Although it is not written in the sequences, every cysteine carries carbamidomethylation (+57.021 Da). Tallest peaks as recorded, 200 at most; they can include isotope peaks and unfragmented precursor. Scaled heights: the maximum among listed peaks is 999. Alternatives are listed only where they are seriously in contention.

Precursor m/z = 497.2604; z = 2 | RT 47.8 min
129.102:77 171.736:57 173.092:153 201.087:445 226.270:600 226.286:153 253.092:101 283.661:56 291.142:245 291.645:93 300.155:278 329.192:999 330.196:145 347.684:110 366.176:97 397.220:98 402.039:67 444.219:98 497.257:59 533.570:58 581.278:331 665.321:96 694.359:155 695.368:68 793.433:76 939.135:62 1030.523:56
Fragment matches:
m/z 329.192: y3+ +PGR
m/z 444.219: y4+ +D
m/z 581.278: y5+ +H
m/z 291.142: y5++
m/z 694.359: y6+ +I
m/z 347.684: y6++
m/z 793.433: y7+ +V
m/z 397.220: y7++
m/z 201.087: b2+ +AE
m/z 300.155: b3+ +V
m/z 665.321: b6+ +IHD
m/z 173.092: a2+
m/z 497.257: p++
m/z 253.092: internal HD
m/z 366.176: internal IHD
m/z 291.645: y5++ M+1
m/z 330.196: y3+ M+1
m/z 695.368: y6+ M+1
Putative peptide: AEVIHDPGR
Est. probability: 0.99
Could also be: none close
Molecular formula: C42H68N14O14; Monoisotopic mass: 992.5039 Da; Mass error: +2.3 ppm; Backbone bonds with an ion: 5 of 8; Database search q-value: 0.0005; Protein: Uncharacterized protein (CHLRE_12g535851v5, A0A2K3D552); Protein's organism: Chlamydomonas reinhardtii; Neutral mass: 992.506 Da; Specificity: one end was not made by the enzyme

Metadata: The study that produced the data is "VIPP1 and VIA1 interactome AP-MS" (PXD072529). The study covers Synechocystis sp. PCC 6803 and Chlamydomonas reinhardtii. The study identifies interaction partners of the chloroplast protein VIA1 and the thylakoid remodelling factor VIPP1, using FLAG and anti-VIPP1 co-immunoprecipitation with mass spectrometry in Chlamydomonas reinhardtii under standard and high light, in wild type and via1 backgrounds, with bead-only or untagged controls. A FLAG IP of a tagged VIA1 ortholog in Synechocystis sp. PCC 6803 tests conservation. Sample conditions: extract: co-immunoprecipitation eluate, in-gel trypsin digest. Enzyme: trypsin. The method of fragmentation was HCD.